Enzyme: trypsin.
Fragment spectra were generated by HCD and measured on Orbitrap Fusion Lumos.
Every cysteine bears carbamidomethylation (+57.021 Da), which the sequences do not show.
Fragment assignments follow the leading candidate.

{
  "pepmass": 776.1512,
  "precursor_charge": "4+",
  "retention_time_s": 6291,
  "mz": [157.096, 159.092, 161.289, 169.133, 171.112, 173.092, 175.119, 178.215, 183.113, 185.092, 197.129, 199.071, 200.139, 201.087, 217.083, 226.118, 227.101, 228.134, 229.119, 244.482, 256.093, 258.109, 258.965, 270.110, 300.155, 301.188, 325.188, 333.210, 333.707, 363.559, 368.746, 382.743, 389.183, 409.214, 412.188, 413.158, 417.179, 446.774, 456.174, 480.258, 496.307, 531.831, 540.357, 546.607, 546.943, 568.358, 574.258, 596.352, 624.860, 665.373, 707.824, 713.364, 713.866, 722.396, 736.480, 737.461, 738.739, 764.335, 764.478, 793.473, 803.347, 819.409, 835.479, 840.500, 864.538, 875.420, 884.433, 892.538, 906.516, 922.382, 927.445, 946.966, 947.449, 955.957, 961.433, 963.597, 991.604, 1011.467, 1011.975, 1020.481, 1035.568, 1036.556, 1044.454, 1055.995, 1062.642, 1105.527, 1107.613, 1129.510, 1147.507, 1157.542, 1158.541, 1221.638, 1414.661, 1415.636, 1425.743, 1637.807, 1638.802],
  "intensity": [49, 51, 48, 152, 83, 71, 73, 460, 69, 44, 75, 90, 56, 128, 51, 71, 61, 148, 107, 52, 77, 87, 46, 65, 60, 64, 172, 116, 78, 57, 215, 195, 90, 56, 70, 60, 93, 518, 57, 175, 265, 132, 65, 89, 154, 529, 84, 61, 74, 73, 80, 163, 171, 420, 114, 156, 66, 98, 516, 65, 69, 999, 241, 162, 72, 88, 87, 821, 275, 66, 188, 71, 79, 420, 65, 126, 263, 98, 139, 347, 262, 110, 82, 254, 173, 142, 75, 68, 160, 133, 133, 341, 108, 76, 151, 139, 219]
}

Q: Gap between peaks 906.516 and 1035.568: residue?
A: It works out to 129.052, which fits glutamate (E) (residue mass 129.043).

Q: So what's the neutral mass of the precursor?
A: First m/z − 1.00728, then × 4: 3100.576 Da.

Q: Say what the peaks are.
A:
175.119,y1
480.258,y4
665.373,y6
722.396,y7
835.479,y8
906.516,y9
1035.568,y10
1221.638,y11
1425.743,y13
713.364,y13 2+
1637.807,y15
819.409,y15 2+
546.607,y15 3+
927.445,y17 2+
955.957,y18 2+
1020.481,y19 2+
1055.995,y20 2+
1105.527,y21 2+
568.358,b5
333.210,b6 2+
764.478,b7
382.743,b7 2+
892.538,b8
446.774,b8 2+
991.604,b9
496.307,b9 2+
1062.642,b10
531.831,b10 2+
596.352,b11 2+
624.860,b12 2+
875.420,y16-NH3 2+
947.449,y18-NH3 2+
1011.467,y19-H2O 2+
1011.975,y19-NH3 2+
736.480,a7
864.538,a8
169.133,internal-PV-CO
171.112,internal-VA
173.092,internal-AE-CO
197.129,internal-PV
199.071,internal-SE-H2O
200.139,internal-KA
201.087,internal-AE
217.083,internal-SE
226.118,internal-QP
227.101,internal-EP
228.134,internal-VQ
258.109,internal-AEG
270.110,internal-PDG
300.155,internal-VAE
325.188,internal-QPV
417.179,internal-PDGF
159.092,Imm-W
546.943,y15 3+ M+1
713.866,y13 2+ M+1
1638.802,y15 M+1

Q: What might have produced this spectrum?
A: VLRAQPVQVAEGSEPDGFWEALGGKAAYR
How sure: 99%
Lower-ranked matches: none found

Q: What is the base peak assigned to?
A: You are looking at y15 2+ at m/z 819.409, which corresponds to the last 15 residues (PDGFWEALGGKAAYR), charge 2+.

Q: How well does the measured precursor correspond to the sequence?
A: The calculated value is m/z 776.1505, and the resulting error is +0.9 ppm.

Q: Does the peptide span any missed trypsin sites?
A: Yes, 2; the enzyme did not cut after R3 and K25.

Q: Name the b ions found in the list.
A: b5, b6, b7, b8, b9, b10, b11 and b12.